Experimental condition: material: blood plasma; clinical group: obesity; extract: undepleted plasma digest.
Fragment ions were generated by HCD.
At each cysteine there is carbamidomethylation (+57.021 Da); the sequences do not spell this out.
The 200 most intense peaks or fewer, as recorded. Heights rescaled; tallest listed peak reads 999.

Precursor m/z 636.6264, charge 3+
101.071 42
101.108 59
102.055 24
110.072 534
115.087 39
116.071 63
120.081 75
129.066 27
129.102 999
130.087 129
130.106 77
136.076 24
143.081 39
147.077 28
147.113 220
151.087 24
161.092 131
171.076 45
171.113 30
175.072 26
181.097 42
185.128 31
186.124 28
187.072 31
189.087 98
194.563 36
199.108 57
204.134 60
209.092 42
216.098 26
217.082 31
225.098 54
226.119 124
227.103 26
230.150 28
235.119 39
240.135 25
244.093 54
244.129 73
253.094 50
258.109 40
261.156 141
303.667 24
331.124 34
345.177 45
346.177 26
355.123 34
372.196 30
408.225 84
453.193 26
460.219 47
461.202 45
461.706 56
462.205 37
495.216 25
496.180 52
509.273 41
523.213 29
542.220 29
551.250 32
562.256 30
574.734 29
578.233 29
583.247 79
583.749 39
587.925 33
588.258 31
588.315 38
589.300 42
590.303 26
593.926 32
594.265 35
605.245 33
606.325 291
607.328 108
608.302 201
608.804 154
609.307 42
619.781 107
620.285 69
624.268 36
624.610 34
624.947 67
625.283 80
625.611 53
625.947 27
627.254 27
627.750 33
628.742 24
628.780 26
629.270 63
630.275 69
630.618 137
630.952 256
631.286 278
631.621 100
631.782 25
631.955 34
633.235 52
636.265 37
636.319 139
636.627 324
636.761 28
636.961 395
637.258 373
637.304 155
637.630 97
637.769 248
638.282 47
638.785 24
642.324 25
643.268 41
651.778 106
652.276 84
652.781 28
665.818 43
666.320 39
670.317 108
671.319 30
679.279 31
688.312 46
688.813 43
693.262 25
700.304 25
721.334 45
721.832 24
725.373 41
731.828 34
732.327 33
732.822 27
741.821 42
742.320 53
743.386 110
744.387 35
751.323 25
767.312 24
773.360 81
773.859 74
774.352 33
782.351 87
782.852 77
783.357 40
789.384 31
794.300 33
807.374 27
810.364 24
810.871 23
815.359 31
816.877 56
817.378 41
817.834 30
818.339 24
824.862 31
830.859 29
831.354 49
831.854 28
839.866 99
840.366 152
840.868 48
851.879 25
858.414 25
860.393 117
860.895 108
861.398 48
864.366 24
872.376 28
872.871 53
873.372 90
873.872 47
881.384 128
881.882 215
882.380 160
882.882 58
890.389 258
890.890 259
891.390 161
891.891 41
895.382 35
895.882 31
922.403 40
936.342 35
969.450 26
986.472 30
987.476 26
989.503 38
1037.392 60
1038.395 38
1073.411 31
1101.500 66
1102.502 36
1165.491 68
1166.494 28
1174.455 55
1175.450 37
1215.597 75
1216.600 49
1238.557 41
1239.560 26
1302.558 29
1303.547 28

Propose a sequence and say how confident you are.
KTDTSHHDQDHPTFNK
Chance of being right: 99%

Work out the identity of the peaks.
Imm-Q 101.071
a1 101.108
Imm-H 110.072
Imm-F 120.081
y1-H2O 129.102
y1-NH3 130.087
y1-H2O M+1 130.106
y1 147.113
internal-TS-CO 161.092
internal-TS-H2O 171.076
internal-PT-CO 171.113
internal-PT-H2O 181.097
internal-TS 189.087
internal-PT 199.108
internal-DQ-CO 216.098
internal-TD 217.082
internal-SH 225.098
b2 230.150
internal-HP 235.119
internal-DQ 244.093
y2-NH3 244.129
internal-HD 253.094
y2 261.156
y5²⁺ 303.667
b3 345.177
internal-PTF 346.177
y6²⁺ 372.196
y3 408.225
b8-NH3²⁺ 453.193
internal-PTFN 460.219
b8²⁺ 461.706
b8²⁺ M+1 462.205
internal-HDQD 496.180
y4 509.273
y9²⁺ 551.250
b10-NH3²⁺ 574.734
b10²⁺ 583.247
b10²⁺ M+1 583.749
y5-H2O 588.315
y5-NH3 589.300
y5-NH3 M+1 590.303
y15³⁺ 593.926
y15³⁺ M+1 594.265
y5 606.325
y5 M+1 607.328
y10²⁺ 619.781
y10²⁺ M+1 620.285
precursor-H2O³⁺ 630.618
precursor-NH3³⁺ 630.952
precursor-NH3³⁺ M+1 631.286
precursor-NH3³⁺ M+2 631.621
precursor-NH3³⁺ M+3 631.955
precursor³⁺ 636.627
precursor³⁺ M+1 636.961
a6 642.324
b11-NH3²⁺ 643.268
b11²⁺ 651.778
b11²⁺ M+1 652.276
b11²⁺ M+2 652.781
b6 670.317
b6 M+1 671.319
y11²⁺ 688.312
y11²⁺ M+1 688.813
b12²⁺ 700.304
y6-H2O 725.373
y12²⁺ 731.828
y12²⁺ M+1 732.327
y12²⁺ M+2 732.822
b13-H2O²⁺ 741.821
b13-NH3²⁺ 742.320
y6 743.386
y6 M+1 744.387
y13²⁺ 782.351
y13²⁺ M+1 782.852
y13²⁺ M+2 783.357
b7 807.374
b14-H2O²⁺ 815.359
y14-H2O²⁺ 830.859
y14-NH3²⁺ 831.354
y14-NH3²⁺ M+1 831.854
y14²⁺ 839.866
y14²⁺ M+1 840.366
y14²⁺ M+2 840.868
y7 858.414
b15-H2O²⁺ 872.376
b15-NH3²⁺ 872.871
b15-NH3²⁺ M+1 873.372
b15-NH3²⁺ M+2 873.872
b15²⁺ 881.384
y15-NH3²⁺ 881.882
y15-NH3²⁺ M+1 882.380
y15-NH3²⁺ M+2 882.882
y15²⁺ 890.389
y15²⁺ M+1 890.890
y15²⁺ M+2 891.390
y15²⁺ M+3 891.891
b8 922.403
y8-NH3 969.450
y8 986.472
y8 M+1 987.476
y9 1101.500
y9 M+1 1102.502
b10 1165.491
b10 M+1 1166.494
y10 1238.557
y10 M+1 1239.560
b11 1302.558